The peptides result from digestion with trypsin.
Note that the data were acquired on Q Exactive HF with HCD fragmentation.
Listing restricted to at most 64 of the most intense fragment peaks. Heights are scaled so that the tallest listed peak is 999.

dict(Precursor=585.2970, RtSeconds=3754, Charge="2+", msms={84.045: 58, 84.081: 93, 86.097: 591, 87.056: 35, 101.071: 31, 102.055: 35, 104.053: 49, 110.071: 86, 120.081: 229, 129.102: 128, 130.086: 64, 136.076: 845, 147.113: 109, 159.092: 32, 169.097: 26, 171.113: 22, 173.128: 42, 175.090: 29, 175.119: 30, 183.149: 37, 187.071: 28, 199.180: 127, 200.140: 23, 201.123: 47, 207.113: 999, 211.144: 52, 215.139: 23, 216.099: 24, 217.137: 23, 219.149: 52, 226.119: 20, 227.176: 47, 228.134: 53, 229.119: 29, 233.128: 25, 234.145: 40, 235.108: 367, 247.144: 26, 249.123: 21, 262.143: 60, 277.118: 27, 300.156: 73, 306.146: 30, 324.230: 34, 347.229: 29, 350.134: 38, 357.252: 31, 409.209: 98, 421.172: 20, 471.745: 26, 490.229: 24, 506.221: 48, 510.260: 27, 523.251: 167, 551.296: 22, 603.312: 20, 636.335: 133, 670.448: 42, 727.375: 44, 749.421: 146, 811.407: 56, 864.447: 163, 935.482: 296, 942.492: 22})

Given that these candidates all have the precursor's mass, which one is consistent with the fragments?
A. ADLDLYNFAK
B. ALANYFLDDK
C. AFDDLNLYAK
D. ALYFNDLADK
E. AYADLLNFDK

Candidate E, AYADLLNFDK.

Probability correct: 99%
Assigned peaks:
m/z 84.081: immonium K-NH3
m/z 86.097: immonium L/I
m/z 87.056: immonium N
m/z 120.081: immonium F
m/z 129.102: y1-H2O+
m/z 130.086: y1-NH3+
m/z 136.076: immonium Y
m/z 147.113: y1+
m/z 187.071: int(AD)
m/z 199.180: int(LL-CO)
m/z 200.140: int(LN-CO)
m/z 201.123: int(DL-CO)
m/z 207.113: a2+
m/z 227.176: int(LL)
m/z 228.134: int(LN)
m/z 229.119: int(DL)
m/z 235.108: b2+
m/z 262.143: y2+
m/z 300.156: int(ADL)
m/z 306.146: b3+
m/z 350.134: int(YAD)
m/z 409.209: y3+
m/z 421.172: b4+
m/z 490.229: int(LNFD)
m/z 506.221: y4-NH3+
m/z 523.251: y4+
m/z 636.335: y5+
m/z 749.421: y6+
m/z 864.447: y7+
m/z 935.482: y8+